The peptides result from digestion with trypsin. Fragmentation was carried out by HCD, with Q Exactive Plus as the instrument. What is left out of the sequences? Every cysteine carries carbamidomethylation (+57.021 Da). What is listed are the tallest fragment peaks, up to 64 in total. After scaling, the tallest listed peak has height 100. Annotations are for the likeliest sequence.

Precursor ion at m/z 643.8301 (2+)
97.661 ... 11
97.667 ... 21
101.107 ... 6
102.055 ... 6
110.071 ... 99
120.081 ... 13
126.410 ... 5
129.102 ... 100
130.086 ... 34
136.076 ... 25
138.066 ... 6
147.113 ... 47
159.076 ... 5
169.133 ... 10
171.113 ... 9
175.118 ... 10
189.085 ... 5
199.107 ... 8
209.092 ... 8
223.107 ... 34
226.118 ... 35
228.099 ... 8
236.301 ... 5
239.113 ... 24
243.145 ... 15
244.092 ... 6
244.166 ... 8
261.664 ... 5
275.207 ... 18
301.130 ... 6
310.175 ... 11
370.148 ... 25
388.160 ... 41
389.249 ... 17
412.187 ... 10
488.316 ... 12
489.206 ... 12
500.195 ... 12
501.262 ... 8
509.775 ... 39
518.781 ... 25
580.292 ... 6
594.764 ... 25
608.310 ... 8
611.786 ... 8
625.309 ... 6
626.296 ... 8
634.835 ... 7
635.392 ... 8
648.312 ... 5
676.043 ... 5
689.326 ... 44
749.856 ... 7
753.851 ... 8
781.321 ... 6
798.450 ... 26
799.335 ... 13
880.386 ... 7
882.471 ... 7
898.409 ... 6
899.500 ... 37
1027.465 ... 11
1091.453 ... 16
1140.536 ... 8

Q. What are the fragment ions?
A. 147.113 y1; 275.207 y2; 389.249 y3; 488.316 y4; 635.392 y5; 798.450 y6; 899.500 y7; 518.781 y8 2+; 388.160 b3; 489.206 b4; 799.335 b6; 898.409 b7; 1140.536 b9; 129.102 y1-H2O; 130.086 y1-NH3; 882.471 y7-NH3; 509.775 y8-H2O 2+; 370.148 b3-H2O; 781.321 b6-H2O; 880.386 b7-H2O; 223.107 a2; 239.113 internal HT; 243.145 internal NK; 301.130 internal YH; 412.187 internal TYF; 101.107 Imm-K; 110.071 Imm-H; 120.081 Imm-F; 136.076 Imm-Y

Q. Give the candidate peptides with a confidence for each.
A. SYHTYFVNKK
Estimated probability: 99%

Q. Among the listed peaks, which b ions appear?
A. b3, b4, b6, b7 and b9.

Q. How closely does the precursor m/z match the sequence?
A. The computed m/z is 643.8300; the error is therefore +0.1 ppm.

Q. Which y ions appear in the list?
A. y1, y2, y3, y4, y5, y6, y7 and y8.

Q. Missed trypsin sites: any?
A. missed=1; after K9.